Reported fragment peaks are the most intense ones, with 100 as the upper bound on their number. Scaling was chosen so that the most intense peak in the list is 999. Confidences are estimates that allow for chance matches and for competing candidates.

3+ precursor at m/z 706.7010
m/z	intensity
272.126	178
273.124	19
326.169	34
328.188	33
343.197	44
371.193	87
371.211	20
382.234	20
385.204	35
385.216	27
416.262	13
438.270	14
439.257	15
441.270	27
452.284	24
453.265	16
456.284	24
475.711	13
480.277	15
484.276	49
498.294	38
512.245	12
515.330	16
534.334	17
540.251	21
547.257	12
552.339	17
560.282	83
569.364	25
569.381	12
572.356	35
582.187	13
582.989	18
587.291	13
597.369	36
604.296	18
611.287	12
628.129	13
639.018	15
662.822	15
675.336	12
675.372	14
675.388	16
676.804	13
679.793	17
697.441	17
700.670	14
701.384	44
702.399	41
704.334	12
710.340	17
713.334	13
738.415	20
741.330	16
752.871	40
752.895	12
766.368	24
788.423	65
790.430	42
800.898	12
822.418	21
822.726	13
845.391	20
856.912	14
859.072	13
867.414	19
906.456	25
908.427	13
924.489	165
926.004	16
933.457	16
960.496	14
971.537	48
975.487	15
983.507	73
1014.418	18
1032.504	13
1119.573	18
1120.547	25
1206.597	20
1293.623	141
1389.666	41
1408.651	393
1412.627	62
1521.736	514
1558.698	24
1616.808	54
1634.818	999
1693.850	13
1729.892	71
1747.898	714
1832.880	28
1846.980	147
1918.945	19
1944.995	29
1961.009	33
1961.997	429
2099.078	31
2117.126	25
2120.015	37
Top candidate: GVDVLLIDSSHGHSEGVLQR
Est. probability: 0.99
PTMs: none; Elemental formula: C90H148N28O31; Theoretical neutral mass: 2117.0865 Da; Error: -2.5 ppm; Matched intensity: 73%; Backbone bonds with an ion: 14 of 19; Species: Escherichia coli; Peptide ends: one end was not made by the enzyme
Labelled peaks:
1634.818 → y15
1747.898 → y16
1521.736 → y14
1961.997 → y18
1408.651 → y13
272.126 → b3
1846.980 → y17
1293.623 → y12
371.193 → b4
560.282 → y10²⁺
1729.892 → y16-H2O
788.423 → y7
1616.808 → y15-H2O
484.276 → b5
701.384 → y6
343.197 → a4
752.871 → y14-NH3²⁺
498.294 → y4-NH3
597.369 → b6
572.356 → y5
328.188 → int. DVL
1944.995 → y18-NH3
441.270 → int. DVLL
569.364 → a6
456.284 → a5
1206.597 → y11
1119.573 → y10
515.330 → y4
416.262 → y3

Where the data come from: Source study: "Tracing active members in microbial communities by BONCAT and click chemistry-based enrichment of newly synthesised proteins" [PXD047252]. Organisms in this study: Saccharomyces cerevisiae and Escherichia coli str. K-12 substr. W3110. Enzymatic digestion was performed using trypsin. The spectra were recorded on Bruker Daltonics timsTOF series.